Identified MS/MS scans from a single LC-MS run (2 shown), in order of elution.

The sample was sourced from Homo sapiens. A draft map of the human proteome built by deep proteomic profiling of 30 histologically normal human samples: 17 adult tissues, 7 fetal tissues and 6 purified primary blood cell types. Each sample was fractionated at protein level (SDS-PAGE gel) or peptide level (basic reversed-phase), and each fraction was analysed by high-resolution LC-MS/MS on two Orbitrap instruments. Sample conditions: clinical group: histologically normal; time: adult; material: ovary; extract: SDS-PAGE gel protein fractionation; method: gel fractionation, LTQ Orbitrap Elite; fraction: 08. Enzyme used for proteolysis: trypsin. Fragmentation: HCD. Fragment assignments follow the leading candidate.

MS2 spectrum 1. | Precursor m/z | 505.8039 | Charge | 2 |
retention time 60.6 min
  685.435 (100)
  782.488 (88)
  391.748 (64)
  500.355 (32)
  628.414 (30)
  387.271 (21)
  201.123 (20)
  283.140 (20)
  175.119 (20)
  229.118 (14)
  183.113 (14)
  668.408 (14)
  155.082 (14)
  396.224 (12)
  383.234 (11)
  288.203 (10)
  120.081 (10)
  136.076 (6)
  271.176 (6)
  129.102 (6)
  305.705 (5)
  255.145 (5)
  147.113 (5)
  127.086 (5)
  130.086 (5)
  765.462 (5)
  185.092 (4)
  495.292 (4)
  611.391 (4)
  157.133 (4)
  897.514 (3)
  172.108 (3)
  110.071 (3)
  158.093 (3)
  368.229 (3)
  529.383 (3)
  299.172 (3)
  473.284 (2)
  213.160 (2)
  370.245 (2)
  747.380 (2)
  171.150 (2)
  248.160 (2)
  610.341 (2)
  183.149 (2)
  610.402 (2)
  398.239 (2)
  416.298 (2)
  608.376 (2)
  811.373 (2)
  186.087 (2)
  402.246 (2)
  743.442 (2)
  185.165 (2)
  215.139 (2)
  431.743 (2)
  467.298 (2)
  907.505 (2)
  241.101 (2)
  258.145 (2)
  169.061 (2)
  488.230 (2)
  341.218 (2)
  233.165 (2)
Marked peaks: int(PG-CO) at 127.09 | int(PG) at 155.08 | y1-NH3 at 158.09 | y1 at 175.12 | int(LV-CO) at 185.17 | int(GQ) at 186.09 | a2 at 201.12 | int(LV) at 213.16 | b2 at 229.12 | y2-NH3 at 271.18 | int(PGQ) at 283.14 | y2 at 288.20 | int(GQL) at 299.17 | int(QLV) at 341.22 | y3-NH3 at 370.25 | y7-NH3 2+ at 383.23 | y3 at 387.27 | y7 2+ at 391.75 | int(PGQL) at 396.22 | int(GQLV) at 398.24 | int(PGQLV) at 495.29 | y4 at 500.36 | int(PGQLVL) at 608.38 | y5-NH3 at 611.39 | y5 at 628.41 | y6-NH3 at 668.41 | y6 at 685.44 | y7-NH3 at 765.46 | y7 at 782.49 | y8 at 897.51
Call: LDPGQLVLR
Posterior probability: 0.99
Molecular formula: C45H79N13O13
Error: +1.2 ppm
Matched intensity: 82%

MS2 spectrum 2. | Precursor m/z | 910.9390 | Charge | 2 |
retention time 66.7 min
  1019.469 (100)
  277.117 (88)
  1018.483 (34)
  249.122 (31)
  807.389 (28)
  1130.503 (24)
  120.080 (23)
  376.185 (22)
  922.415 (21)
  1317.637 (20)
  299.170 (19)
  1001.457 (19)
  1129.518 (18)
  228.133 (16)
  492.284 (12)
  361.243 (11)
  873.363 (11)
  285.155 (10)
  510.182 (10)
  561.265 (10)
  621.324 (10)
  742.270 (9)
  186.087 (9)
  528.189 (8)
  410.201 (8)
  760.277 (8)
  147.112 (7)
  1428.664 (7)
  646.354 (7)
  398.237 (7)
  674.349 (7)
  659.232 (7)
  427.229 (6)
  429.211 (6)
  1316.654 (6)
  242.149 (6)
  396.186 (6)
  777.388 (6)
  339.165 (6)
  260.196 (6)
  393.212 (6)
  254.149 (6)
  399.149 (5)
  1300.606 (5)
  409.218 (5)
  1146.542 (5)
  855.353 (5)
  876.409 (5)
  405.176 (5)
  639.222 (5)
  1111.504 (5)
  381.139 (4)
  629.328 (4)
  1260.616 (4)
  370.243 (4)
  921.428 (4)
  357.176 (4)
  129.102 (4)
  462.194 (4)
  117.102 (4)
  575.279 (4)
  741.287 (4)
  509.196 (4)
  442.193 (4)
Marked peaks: imm. F at 120.08 | y1-H2O at 129.10 | y1 at 147.11 | int(QG) at 186.09 | int(VQ) at 228.13 | int(LQ) at 242.15 | a2 at 249.12 | y2 at 260.20 | b2 at 277.12 | int(VQG) at 285.16 | int(QGL) at 299.17 | int(EVQ-H2O) at 339.17 | int(EVQ) at 357.18 | y3 at 361.24 | b3 at 376.19 | int(VQGL) at 398.24 | int(PN[+0.9840]GE) at 399.15 | int(QGLQ) at 427.23 | y4 at 492.28 | int(PN[+0.9840]GEE) at 528.19 | b5 at 561.27 | y5 at 621.32 | a6 at 646.35 | int(PN[+0.9840]GEEM) at 659.23 | b6 at 674.35 | y7 at 807.39 | y8 at 922.42 | y9-H2O at 1001.46 | y9 at 1019.47 | y10-H2O at 1129.52 | y10-NH3 at 1130.50 | y11 at 1260.62 | y12-NH3 at 1300.61 | y12 at 1317.64 | y13-NH3 at 1428.66
Call: FEVQGLQPN[+0.9840]GEEMTLK
Posterior probability: 0.99
Molecular formula: C79H125N19O28S
Error: -1.5 ppm
Matched intensity: 76%